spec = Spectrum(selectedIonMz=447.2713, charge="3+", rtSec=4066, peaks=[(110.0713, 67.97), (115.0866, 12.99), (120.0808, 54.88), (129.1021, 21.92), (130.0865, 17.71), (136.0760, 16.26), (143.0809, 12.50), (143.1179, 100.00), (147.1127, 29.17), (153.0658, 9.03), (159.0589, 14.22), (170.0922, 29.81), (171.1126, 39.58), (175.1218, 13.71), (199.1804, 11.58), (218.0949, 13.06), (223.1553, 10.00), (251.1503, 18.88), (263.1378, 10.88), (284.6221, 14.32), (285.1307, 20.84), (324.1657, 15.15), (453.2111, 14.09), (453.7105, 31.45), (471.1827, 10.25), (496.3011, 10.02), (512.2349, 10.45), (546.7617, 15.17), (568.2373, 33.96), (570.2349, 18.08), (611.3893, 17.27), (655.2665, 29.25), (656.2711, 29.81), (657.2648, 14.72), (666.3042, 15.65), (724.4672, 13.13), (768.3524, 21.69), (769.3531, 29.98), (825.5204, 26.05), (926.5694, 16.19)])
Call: GLAATTTITHLLK
Estimated probability: 99%
PTMs: none
Chemical formula: C60H106N16O18
Monoisotopic mass: 1338.7871 Da
Error: +3.7 ppm
Matched intensity: 38%
Cleavages seen: 6 of 12
From protein: Cystathionine gamma-lyase (Cth, P18757)
Residues: 89-101
Observed mass: 1338.792 Da
What each peak is: immonium H (110.0713), y1-H2O+ (129.1021), y1-NH3+ (130.0865), a2+ (143.1179), y1+ (147.1127), b2+ (171.1126), y5+ (611.3893), y6+ (724.4672), y7+ (825.5204), y8+ (926.5694)
Further peaks fit a co-eluting peptide: NMSVHLSPC[Methylthio]FR/3 at m/z 446.20, with y3+ (471.1827), y4+ (568.2373), y5+ (655.2665), y6+ (768.3524)

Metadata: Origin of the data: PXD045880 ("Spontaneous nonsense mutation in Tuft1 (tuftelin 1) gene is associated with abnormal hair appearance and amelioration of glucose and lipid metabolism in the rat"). The sample is from Rattus norvegicus. Recorded for this sample: strain: BXH6 recombinant inbred; material: liver; genotype: wild type. The protease here was trypsin. The instrument in this experiment was Orbitrap Exploris 480; ions were fragmented by HCD.